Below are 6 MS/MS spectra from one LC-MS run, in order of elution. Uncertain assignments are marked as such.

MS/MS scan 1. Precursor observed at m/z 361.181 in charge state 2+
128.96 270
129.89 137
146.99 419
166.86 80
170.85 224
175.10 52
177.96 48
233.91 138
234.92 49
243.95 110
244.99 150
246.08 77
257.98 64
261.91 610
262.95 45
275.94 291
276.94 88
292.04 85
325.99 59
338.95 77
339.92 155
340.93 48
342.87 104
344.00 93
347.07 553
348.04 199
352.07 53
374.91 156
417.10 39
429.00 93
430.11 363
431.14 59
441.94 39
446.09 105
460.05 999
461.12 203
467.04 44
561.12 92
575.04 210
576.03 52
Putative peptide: M[+15.9949]SGSPVK - low, 60%
Neutral mass: 720.347 Da
Explained peaks: y1 +K (146.99), y3 +PV (342.87), y4 +S (430.11), y5^2 +G (243.95), b3 +M[+15.9949]SG (292.04), b6 +SPV (575.04), y1-H2O (128.96), y3-NH3 (325.99), prec-H2O^2 (352.07), y4 isotope (431.14), b6 isotope (576.03)

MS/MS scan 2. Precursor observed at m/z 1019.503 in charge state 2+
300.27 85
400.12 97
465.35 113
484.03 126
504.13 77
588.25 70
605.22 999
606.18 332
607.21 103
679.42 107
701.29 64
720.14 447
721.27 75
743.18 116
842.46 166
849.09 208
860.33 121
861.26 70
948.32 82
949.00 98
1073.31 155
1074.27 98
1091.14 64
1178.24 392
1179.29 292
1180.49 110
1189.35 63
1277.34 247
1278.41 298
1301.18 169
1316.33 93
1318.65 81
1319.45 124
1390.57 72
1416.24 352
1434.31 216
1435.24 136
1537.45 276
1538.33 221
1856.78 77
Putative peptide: unidentified
Neutral mass: 2036.991 Da

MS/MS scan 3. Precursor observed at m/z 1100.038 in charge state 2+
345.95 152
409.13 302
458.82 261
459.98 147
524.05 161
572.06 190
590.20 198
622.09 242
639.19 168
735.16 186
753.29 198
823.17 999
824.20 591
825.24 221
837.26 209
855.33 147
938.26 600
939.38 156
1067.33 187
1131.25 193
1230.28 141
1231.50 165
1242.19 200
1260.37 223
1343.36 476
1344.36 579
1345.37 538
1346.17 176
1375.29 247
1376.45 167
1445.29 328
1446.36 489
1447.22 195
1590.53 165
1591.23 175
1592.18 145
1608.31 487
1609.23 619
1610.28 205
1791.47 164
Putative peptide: not identified
Neutral mass: 2198.061 Da

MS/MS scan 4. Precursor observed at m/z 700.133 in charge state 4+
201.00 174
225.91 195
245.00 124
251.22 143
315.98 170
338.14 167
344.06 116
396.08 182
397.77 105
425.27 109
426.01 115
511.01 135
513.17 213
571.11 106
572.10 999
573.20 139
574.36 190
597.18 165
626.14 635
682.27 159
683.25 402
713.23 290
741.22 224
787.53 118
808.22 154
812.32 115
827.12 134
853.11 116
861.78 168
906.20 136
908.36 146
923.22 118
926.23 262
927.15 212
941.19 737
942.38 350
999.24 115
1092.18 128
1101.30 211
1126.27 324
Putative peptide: none found
Neutral mass: 2796.503 Da

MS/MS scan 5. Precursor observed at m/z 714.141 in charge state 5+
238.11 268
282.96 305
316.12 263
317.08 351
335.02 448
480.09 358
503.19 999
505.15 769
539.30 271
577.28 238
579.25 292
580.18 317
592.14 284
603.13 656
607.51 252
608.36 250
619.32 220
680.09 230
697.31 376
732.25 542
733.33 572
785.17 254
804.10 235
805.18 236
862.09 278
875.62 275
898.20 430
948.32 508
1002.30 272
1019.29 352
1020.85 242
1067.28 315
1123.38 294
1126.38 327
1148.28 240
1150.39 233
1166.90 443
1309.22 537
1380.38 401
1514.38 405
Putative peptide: unassigned
Neutral mass: 3565.669 Da

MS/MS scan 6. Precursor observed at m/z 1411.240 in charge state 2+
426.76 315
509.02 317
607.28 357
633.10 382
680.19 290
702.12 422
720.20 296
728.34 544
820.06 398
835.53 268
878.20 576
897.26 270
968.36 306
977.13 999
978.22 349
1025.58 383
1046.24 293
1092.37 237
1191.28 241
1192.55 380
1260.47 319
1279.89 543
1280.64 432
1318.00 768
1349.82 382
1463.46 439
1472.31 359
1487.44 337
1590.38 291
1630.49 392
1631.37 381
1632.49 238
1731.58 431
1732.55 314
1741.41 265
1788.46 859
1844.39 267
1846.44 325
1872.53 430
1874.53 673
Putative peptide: YSADKDVVVLTSGHTGGVAEDIAYILK - fairly high, 90%
Formula: C126H201N31O42; Calculated mass: 2820.4545 Da; Neutral mass: 2820.465 Da; Order not fixed by the main ion series: Y1-D6, T11-H14, T15-D21, A23-K27
Explained peaks: y5 (607.28), y6 +I (720.20), y17 (1731.58), b6 (680.19), b8 +VV (878.20), b9 +V (977.13), b14 (1472.31), y6-H2O (702.12), b12-H2O (1260.47), b11 or y11 (1191.28), y16 or b16 (1630.49), b9 isotope (978.22), y17 isotope (1732.55)

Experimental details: Material from Mus musculus was analysed. The study asks which retinal proteins change with elevated intraocular pressure in the magnetic microbead mouse model of glaucoma, with sex as a biological variable. Retinas from male and female ocular hypertensive and normotensive mice (n=4 per group) were analysed by label-free shotgun proteomics, with duplicate injections. Retinas lysed in 8 M urea/ammonium bicarbonate, reduced, alkylated, trypsin digested, C18 desalted; nanoLC (BioZen Peptide XB-C18) with positive ESI on LTQ Orbitrap Velos Pro, data-dependent CID MS/MS, label-free quantification. Digestion: trypsin. Instrument: LTQ Orbitrap Velos. Fragment tolerance: 0.5 m/z.